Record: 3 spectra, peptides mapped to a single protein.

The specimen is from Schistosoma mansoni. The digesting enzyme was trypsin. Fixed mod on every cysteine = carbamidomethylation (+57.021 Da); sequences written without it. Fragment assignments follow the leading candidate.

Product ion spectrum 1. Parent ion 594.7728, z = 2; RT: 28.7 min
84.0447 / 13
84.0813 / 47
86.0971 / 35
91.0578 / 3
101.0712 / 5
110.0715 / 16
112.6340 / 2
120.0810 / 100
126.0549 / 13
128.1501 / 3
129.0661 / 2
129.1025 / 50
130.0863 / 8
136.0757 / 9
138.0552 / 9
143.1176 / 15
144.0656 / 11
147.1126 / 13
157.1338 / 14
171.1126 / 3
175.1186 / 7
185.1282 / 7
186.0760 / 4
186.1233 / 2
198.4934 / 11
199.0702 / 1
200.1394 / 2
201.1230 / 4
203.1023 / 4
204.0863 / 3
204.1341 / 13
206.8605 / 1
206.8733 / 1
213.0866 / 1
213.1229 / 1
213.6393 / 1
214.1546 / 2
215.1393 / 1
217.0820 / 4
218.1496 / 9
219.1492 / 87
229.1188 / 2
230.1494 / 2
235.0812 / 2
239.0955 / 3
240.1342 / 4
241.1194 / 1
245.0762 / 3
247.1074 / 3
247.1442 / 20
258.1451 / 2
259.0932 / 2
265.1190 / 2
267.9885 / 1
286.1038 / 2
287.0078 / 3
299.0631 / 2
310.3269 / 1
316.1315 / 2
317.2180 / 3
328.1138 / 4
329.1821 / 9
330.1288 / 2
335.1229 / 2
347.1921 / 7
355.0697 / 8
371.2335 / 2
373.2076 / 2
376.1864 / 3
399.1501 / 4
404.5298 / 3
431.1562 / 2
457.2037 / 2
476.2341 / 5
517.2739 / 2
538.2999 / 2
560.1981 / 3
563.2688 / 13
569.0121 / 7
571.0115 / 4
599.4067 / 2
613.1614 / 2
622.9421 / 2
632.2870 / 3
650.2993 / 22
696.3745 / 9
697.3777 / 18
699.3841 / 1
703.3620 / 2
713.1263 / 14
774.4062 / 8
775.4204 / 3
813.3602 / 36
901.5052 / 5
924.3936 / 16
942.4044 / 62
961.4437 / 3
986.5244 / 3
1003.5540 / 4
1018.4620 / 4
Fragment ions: y1 +K (147.1126), y2 +A (218.1496), y3 +E (347.1921), y4 +E (476.2341), y5 +S (563.2688), y6 +S (650.2993), y7 +Y (813.3602), y8 +E (942.4044), b2 +FV (247.1442), b3 +E (376.1864), y1-H2O (129.1025), y1-NH3 (130.0863), y2-H2O (200.1394), y2-NH3 (201.1230), y3-H2O (329.1821), y6-H2O (632.2870), y8-H2O (924.3936), a2 (219.1492), internal SE-H2O (199.0702), internal SE (217.0820), internal VE (229.1188), internal EE (259.0932), internal EEA (330.1288), immonium E-H2O (84.0447), immonium K-NH3 (84.0813), immonium F (120.0810), immonium Y (136.0757)
Peptide: FVEYSSEEAK (confidence 0.99)

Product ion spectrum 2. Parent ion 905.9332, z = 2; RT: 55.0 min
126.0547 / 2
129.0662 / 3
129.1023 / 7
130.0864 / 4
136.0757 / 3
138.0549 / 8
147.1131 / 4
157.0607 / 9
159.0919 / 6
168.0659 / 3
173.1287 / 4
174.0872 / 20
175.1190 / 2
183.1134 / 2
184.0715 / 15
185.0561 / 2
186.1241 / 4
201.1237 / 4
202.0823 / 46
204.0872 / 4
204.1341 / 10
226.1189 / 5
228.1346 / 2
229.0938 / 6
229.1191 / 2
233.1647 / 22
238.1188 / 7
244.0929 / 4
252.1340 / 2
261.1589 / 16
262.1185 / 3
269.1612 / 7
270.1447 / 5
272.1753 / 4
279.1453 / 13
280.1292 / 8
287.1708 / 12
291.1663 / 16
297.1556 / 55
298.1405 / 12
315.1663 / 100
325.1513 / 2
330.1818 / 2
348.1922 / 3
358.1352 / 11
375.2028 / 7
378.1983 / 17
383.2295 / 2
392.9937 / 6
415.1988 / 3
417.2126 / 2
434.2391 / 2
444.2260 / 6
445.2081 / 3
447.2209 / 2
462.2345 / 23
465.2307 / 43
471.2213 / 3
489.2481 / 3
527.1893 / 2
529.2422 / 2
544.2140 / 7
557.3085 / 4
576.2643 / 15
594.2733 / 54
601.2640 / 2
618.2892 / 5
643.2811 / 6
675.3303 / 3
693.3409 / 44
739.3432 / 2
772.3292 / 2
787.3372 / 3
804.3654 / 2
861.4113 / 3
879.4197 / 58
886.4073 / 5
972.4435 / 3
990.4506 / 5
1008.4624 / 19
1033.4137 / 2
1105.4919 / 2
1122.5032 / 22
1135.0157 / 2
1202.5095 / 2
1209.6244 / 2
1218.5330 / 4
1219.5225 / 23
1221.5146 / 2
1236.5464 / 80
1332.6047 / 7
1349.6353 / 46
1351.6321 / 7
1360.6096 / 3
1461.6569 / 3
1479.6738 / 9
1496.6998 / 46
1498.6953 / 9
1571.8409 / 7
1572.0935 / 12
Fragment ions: y1 +K (147.1131), y2 +G (204.1341), y3 +S (291.1663), y4 +S (378.1983), y5 +S (465.2307), y6 +E (594.2733), y7 +V (693.3409), y8 +W (879.4197), y9 +E (1008.4624), y10 +N (1122.5032), y11 +N (1236.5464), y12 +I (1349.6353), y13 +F (1496.6998), b2 +NS (202.0823), b3 +I (315.1663), b4 +F (462.2345), y1-H2O (129.1023), y1-NH3 (130.0864), y2-H2O (186.1241), y5-H2O (447.2209), y6-H2O (576.2643), y8-H2O (861.4113), y9-H2O (990.4506), y11-H2O (1218.5330), y11-NH3 (1219.5225), y12-NH3 (1332.6047), y13-NH3 (1479.6738), b2-H2O (184.0715), b2-NH3 (185.0561), b3-H2O (297.1556), b3-NH3 (298.1405), b4-H2O (444.2260), b4-NH3 (445.2081), b5-H2O (557.3085), a2 (174.0872), a3 (287.1708), a4 (434.2391), internal SI-CO (173.1287), internal SI-H2O (183.1134), internal SI (201.1237), internal IN (228.1346), internal NN (229.0938), internal VE (229.1191), internal IF-CO (233.1647), internal NE (244.0929), internal IF (261.1589), internal SIF-H2O (330.1818), internal SIF (348.1922), internal NNE (358.1352), internal FIN (375.2028), internal EWV (415.1988), internal INNE (471.2213), internal FINN (489.2481), internal NEWV (529.2422), internal NNEW (544.2140), immonium W (159.0919)
Peptide: NSIFINNEWVESSSGK (confidence 0.99)

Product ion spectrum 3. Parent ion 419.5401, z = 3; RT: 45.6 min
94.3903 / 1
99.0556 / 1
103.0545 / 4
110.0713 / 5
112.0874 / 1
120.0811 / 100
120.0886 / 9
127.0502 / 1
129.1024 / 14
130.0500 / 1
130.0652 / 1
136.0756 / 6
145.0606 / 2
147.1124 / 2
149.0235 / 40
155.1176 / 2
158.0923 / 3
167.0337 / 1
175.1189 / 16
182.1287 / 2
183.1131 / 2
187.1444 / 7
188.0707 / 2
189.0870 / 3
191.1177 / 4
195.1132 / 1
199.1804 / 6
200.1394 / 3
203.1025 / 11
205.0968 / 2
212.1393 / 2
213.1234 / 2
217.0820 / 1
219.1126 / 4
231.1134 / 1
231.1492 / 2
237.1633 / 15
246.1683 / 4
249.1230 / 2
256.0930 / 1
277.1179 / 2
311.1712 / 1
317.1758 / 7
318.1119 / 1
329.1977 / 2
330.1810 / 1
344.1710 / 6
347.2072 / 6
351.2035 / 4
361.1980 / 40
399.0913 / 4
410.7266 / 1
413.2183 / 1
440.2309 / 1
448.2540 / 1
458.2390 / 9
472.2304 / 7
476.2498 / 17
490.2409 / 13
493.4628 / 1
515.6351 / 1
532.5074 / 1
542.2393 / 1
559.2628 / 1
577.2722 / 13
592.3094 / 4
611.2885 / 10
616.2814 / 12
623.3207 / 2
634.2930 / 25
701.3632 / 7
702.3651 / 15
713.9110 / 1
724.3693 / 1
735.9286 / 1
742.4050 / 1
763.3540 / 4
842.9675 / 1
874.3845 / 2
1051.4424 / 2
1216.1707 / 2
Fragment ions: y1 +R (175.1189), y2 +W (361.1980), y3 +E (490.2409), y4 +S (577.2722), y5 +G (634.2930), b2 +KA (200.1394), b3 +F (347.2072), b4 +E (476.2498), b5 +F (623.3207), y1-NH3 (158.0923), y2-NH3 (344.1710), y3-H2O (472.2304), y4-H2O (559.2628), y5-H2O (616.2814), y6-H2O (763.3540), b2-H2O (182.1287), b2-NH3 (183.1131), b3-H2O (329.1977), b3-NH3 (330.1810), b4-H2O (458.2390), a4 (448.2540), internal GS-H2O (127.0502), internal GS (145.0606), internal SE-CO (189.0870), internal AF-CO (191.1177), internal FG (205.0968), internal SE (217.0820), internal AF (219.1126), internal FE-CO (249.1230), internal FE (277.1179), immonium R-NH3 (112.0874), immonium F (120.0811)
Peptide: KAFEFGSEWR (confidence 0.99)

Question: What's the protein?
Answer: Putative aldehyde dehydrogenase (G4VN20).

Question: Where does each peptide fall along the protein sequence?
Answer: NSIFINNEWVESSSGK (39-54), KAFEFGSEWR (87-96), FVEYSSEEAK (337-346).

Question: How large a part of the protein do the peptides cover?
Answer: The covered part amounts to 36 of 519 residues (7%).